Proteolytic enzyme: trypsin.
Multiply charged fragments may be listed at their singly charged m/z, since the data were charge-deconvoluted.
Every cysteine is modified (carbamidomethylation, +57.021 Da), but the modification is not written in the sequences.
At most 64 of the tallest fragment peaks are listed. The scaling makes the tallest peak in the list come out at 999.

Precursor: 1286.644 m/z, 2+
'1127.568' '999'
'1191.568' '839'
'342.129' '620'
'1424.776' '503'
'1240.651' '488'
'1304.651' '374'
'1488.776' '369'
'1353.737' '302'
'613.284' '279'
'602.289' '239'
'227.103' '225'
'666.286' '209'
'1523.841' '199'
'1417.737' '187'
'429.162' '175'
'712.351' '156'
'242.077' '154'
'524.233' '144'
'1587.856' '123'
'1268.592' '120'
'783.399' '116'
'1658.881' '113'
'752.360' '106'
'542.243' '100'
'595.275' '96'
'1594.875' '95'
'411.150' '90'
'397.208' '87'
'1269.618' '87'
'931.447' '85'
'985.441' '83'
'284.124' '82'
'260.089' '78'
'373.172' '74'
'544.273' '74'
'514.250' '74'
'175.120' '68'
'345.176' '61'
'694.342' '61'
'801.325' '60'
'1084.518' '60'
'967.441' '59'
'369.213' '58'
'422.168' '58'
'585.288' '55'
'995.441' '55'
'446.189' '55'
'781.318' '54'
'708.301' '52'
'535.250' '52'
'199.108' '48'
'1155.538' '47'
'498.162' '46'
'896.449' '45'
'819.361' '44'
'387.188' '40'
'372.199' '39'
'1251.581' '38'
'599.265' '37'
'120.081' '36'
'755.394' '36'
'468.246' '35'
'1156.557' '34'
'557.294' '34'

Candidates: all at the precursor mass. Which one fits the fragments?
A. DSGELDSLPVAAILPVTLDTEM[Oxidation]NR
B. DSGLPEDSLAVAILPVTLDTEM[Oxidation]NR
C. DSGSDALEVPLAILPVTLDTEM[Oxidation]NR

Answer: B

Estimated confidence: very high, 99%
Assignments: 175.120 (y_1), 666.286 (y_5), 781.318 (y_6), 995.441 (y_8), 1191.568 (y_10), 1304.651 (y_11), 1417.737 (y_12), 1488.776 (y_13), 1587.856 (y_14), 1658.881 (y_15), 260.089 (b_3), 373.172 (b_4), 599.265 (b_6), 801.325 (b_8), 985.441 (b_10), 1084.518 (b_11), 1155.538 (b_12), 372.199 (y_3-CH4SO), 602.289 (y_5-CH4SO), 931.447 (y_8-CH4SO), 1127.568 (y_10-CH4SO), 1240.651 (y_11-CH4SO), 1353.737 (y_12-CH4SO), 1424.776 (y_13-CH4SO), 1523.841 (y_14-CH4SO), 1594.875 (y_15-CH4SO), 242.077 (b_3-H2O), 967.441 (b_10-H2O), 345.176 (a_4), 342.129 (int PED), 387.188 (int DSLA), 397.208 (int GLPE), 429.162 (int PEDS), 542.243 (int PEDSL), 613.284 (int PEDSLA)